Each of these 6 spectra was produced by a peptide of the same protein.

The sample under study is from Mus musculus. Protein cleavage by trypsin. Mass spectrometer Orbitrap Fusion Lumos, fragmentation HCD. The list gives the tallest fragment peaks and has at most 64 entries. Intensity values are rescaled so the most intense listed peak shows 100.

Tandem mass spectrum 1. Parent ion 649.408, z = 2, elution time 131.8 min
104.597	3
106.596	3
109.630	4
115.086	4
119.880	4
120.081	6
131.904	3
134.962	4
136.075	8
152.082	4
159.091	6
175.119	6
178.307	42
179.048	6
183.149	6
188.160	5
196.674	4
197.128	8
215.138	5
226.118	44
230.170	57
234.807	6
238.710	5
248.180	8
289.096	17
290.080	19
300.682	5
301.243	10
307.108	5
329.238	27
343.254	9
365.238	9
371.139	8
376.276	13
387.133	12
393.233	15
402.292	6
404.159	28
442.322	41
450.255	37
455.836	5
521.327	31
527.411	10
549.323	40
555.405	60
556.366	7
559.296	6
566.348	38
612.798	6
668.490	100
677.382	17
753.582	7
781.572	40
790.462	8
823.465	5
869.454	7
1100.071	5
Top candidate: [TMT6plex]-VLILIIPQC[Carbamidomethyl] (99%)
Annotation: 179.048 is y1, 307.108 is y2, 404.159 is y3, 329.238 is b1, 442.322 is b2, 555.405 is b3, 668.490 is b4, 781.572 is b5, 289.096 is y2-H2O, 290.080 is y2-NH3, 387.133 is y3-NH3, 301.243 is a1, 527.411 is a3, 753.582 is a5, 230.170 is tag ion

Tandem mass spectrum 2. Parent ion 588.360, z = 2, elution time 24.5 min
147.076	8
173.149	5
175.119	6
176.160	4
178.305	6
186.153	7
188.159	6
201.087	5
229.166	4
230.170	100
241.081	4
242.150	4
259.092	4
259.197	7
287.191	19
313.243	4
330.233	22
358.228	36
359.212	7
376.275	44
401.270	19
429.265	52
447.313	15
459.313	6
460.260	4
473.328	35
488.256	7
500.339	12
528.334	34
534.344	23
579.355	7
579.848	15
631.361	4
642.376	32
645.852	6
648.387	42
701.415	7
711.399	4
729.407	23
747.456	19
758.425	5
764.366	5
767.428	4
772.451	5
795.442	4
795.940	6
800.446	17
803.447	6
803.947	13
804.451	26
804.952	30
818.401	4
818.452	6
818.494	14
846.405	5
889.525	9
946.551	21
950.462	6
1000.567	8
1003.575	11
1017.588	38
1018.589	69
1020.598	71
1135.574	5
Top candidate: [TMT6plex]-GAAVNSAK[TMT6plex] (99%)
Annotation: 376.275 is y1, 447.313 is y2, 534.344 is y3, 648.387 is y4, 747.456 is y5, 818.494 is y6, 889.525 is y7, 287.191 is b1, 358.228 is b2, 429.265 is b3, 528.334 is b4, 642.376 is b5, 729.407 is b6, 800.446 is b7, 631.361 is y4-NH3, 711.399 is b6-H2O, 259.197 is a1, 330.233 is a2, 401.270 is a3, 500.339 is a4, 701.415 is a6, 772.451 is a7, 579.355 is parent-H2O²⁺, 579.848 is parent-NH3²⁺, 242.150 is int. AAV, 230.170 is tag ion

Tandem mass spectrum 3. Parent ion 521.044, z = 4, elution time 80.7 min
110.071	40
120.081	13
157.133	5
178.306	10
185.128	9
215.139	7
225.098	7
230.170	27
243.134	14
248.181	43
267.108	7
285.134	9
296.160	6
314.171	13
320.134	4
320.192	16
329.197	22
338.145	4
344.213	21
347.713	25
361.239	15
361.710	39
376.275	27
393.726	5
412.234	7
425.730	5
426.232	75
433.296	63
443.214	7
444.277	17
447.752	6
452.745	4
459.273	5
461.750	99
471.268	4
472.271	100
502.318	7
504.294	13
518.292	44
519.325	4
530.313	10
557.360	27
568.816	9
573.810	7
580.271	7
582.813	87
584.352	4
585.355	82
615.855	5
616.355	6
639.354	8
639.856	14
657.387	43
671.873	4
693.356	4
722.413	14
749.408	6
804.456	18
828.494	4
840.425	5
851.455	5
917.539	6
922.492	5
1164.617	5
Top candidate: [TMT6plex]-NQLHEALELFHSGK[TMT6plex] (99%)
Annotation: 376.275 is y1, 433.296 is y2, 657.387 is y4, 329.197 is y4²⁺, 804.456 is y5, 917.539 is y6, 459.273 is y6²⁺, 615.855 is y9²⁺, 344.213 is b1, 472.271 is b2, 585.355 is b3, 722.413 is b4, 361.710 is b4²⁺, 851.455 is b5, 426.232 is b5²⁺, 922.492 is b6, 461.750 is b6²⁺, 518.292 is b7²⁺, 1164.617 is b8, 582.813 is b8²⁺, 639.354 is b9²⁺, 502.318 is y3-H2O, 320.192 is y4-H2O²⁺, 393.726 is y5-H2O²⁺, 452.745 is b6-H2O²⁺, 573.810 is b8-H2O²⁺, 444.277 is a2, 557.360 is a3, 157.133 is int. AL-CO, 185.128 is int. AL, 215.139 is int. LE-CO, 225.098 is int. HS, 243.134 is int. LE, 267.108 is int. HE, 285.134 is int. FH, 296.160 is int. EAL-H2O, 314.171 is int. EAL, 320.134 is int. HEA-H2O, 338.145 is int. HEA, 443.214 is int. EALE, 110.071 is imm. H, 120.081 is imm. F, 230.170 is tag ion, 616.355 is y9²⁺ iso1

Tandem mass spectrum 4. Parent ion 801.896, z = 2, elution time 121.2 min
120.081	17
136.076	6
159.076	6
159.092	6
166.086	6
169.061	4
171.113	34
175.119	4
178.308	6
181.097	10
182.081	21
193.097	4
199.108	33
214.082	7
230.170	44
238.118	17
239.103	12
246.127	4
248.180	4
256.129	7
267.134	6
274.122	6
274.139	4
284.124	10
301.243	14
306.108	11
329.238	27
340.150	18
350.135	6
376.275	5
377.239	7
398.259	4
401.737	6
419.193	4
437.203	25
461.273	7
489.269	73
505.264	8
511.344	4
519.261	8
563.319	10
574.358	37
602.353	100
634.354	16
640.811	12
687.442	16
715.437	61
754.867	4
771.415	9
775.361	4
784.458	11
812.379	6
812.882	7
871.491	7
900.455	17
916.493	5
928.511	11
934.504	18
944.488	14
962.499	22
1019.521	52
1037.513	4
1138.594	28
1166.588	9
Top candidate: [TMT6plex]-VC[Carbamidomethyl]LISC[Carbamidomethyl]GFPTGY (99%)
Annotation: 182.081 is y1, 239.103 is y2, 340.150 is y3, 437.203 is y4, 329.238 is b1, 489.269 is b2, 602.353 is b3, 715.437 is b4, 962.499 is b6, 1019.521 is b7, 1166.588 is b8, 419.193 is y4-H2O, 784.458 is b5-H2O, 944.488 is b6-H2O, 301.243 is a1, 461.273 is a2, 574.358 is a3, 687.442 is a4, 934.504 is a6, 1138.594 is a8, 159.076 is int. TG, 171.113 is int. PT-CO, 181.097 is int. PT-H2O, 199.108 is int. PT, 238.118 is int. PTG-H2O, 246.127 is int. C[Carbamidomethyl]L-CO, 256.129 is int. PTG, 274.122 is int. C[Carbamidomethyl]L, 120.081 is imm. F, 136.076 is imm. Y, 230.170 is tag ion

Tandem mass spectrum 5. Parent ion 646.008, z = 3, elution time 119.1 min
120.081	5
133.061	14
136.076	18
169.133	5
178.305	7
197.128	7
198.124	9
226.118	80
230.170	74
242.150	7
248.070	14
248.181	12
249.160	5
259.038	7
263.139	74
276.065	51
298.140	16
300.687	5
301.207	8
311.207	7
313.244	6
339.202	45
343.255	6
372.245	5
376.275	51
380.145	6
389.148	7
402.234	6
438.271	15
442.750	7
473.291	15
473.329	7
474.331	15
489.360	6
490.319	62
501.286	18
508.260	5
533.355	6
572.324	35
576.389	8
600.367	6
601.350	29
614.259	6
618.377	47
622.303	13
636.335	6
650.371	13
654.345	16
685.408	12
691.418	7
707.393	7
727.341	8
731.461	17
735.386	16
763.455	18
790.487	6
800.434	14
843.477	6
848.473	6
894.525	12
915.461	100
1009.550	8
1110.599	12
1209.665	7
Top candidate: DC[Carbamidomethyl]IPQIVTDYLQNK[TMT6plex] (99%)
Annotation: 376.275 is y1, 490.319 is y2, 618.377 is y3, 731.461 is y4, 894.525 is y5, 1009.550 is y6, 1110.599 is y7, 1209.665 is y8, 276.065 is b2, 389.148 is b3, 614.259 is b5, 727.341 is b6, 473.291 is y2-NH3, 600.367 is y3-H2O, 601.350 is y3-NH3, 248.070 is a2, 339.202 is int. IPQ, 380.145 is int. TDY, 438.271 is int. PQIV, 654.345 is int. PQIVTD, 136.076 is imm. Y, 230.170 is tag ion

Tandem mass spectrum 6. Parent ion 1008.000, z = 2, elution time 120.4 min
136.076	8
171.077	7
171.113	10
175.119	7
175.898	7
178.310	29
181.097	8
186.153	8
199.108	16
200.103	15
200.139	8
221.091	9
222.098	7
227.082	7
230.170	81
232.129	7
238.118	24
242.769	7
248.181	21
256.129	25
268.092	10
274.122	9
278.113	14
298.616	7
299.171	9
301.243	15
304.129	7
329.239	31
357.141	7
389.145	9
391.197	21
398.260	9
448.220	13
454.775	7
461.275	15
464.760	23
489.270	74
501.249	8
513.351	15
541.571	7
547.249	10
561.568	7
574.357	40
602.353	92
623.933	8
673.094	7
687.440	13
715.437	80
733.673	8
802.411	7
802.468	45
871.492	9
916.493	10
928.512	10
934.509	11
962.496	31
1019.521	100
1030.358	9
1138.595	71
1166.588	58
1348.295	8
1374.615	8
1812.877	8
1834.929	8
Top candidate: [TMT6plex]-VC[Carbamidomethyl]LISC[Carbamidomethyl]GFPTGYGAAVN (99%)
Annotation: 232.129 is y2, 329.239 is b1, 489.270 is b2, 602.353 is b3, 715.437 is b4, 802.468 is b5, 962.496 is b6, 1019.521 is b7, 1166.588 is b8, 301.243 is a1, 461.275 is a2, 574.357 is a3, 687.440 is a4, 934.509 is a6, 1138.595 is a8, 171.113 is int. AV, 181.097 is int. PT-H2O, 199.108 is int. PT, 200.103 is int. GAA, 221.091 is int. GY, 238.118 is int. PTG-H2O, 256.129 is int. PTG, 274.122 is int. C[Carbamidomethyl]L, 278.113 is int. GYG, 299.171 is int. GAAV, 547.249 is int. PTGYGA, 136.076 is imm. Y, 230.170 is tag ion

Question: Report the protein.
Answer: Alcohol dehydrogenase 6A (class V) (Adh6a, E9Q5Z6).

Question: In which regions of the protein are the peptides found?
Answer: VLILIIPQC (90-98), VCLISCGFPTGY (170-181), VCLISCGFPTGYGAAVN (170-186), GAAVNSAK (182-189), DCIPQIVTDYLQNK (327-340), NQLHEALELFHSGK (354-367).

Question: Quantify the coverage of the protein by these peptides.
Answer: 57 of 375 residues covered (15%).